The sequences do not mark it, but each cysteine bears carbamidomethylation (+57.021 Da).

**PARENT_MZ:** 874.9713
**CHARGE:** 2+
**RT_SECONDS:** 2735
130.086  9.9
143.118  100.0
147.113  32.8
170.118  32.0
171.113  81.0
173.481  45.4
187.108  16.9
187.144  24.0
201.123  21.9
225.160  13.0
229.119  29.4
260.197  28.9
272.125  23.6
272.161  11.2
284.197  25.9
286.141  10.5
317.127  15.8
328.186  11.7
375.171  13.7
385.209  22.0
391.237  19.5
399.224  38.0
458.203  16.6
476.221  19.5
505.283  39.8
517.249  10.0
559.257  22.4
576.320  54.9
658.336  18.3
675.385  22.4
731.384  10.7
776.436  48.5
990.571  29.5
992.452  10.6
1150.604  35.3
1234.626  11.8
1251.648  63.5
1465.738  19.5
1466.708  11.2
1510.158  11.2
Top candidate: GLLDVTCK[hydroxyisobutyryl]TVANMIK [90%]
PTMs: hydroxyisobutyrylation on K8
Chemical formula: C75H133N19O24S2
Calculated mass: 1747.9212 Da
Error: +3.9 ppm
Matched intensity: 72%
Bond coverage: 13 of 14
Organism: Mus musculus
Matched peaks: y(1)-NH3 (130.086); a(2) (143.118); y(1) (147.113); b(2) (171.113); int VT (201.123); int LD (229.119); y(2) (260.197); int TVA (272.161); b(3) (284.197); int ANM (317.127); int LDV (328.186); int CK[hydroxyisobutyryl] (375.171); y(3) (391.237); b(4) (399.224); int TCK[hydroxyisobutyryl] (476.221); y(4) (505.283); y(5) (576.320); y(6) (675.385); y(7) (776.436); y(8) (990.571); y(9) (1150.604); y(10)-NH3 (1234.626); y(10) (1251.648); y(12) (1465.738)

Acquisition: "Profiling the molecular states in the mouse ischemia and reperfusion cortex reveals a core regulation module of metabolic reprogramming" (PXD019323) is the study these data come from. The sample was taken from Mus musculus. Proteolysis was carried out with trypsin. Acquisition details: instrument Q Exactive Plus, fragmentation HCD.